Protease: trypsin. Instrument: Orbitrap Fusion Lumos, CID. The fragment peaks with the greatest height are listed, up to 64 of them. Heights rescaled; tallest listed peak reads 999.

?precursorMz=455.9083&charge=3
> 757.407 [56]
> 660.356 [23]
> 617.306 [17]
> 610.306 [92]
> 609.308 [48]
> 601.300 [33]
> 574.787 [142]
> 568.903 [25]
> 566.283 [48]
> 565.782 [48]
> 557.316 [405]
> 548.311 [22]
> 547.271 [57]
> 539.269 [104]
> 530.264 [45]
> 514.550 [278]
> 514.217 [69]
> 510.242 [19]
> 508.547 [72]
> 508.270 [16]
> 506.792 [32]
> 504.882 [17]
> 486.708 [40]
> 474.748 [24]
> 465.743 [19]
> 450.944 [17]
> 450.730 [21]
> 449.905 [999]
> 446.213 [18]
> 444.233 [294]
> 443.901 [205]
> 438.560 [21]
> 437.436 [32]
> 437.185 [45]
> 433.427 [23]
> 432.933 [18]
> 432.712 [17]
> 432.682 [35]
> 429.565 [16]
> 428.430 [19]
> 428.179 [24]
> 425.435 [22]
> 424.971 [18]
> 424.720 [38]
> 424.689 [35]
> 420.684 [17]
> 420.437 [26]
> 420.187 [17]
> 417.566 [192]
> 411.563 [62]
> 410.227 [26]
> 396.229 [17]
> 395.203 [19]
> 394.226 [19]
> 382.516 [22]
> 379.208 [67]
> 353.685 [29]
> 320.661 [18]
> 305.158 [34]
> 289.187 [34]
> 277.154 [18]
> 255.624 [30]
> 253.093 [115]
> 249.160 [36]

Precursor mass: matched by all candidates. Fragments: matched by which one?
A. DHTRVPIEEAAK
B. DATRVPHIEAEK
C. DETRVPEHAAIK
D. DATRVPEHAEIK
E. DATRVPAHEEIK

Candidate A. How many b and y ions match? 18 for A, 1 for B, 2 for C, 1 for D and 2 for E.

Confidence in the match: very strong, 99%
Identified fragments: [(253.093, "b2"), (255.624, "b4^2+"), (289.187, "y3"), (305.158, "b5^2+"), (353.685, "b6^2+"), (379.208, "y7^2+"), (410.227, "b7^2+"), (417.566, "y11^3+"), (449.905, "precursor-18^3+"), (465.743, "b8-18^2+"), (474.748, "b8^2+"), (506.792, "y9^2+"), (510.242, "b4"), (530.264, "b9-18^2+"), (539.269, "b9^2+"), (547.271, "y5"), (548.311, "y10-18^2+"), (557.316, "y10^2+"), (565.782, "b10-18^2+"), (566.283, "b10-18^2+ isotope"), (574.787, "b10^2+"), (601.300, "b11-18^2+"), (609.308, "b5"), (610.306, "b11^2+"), (660.356, "y6"), (757.407, "y7")]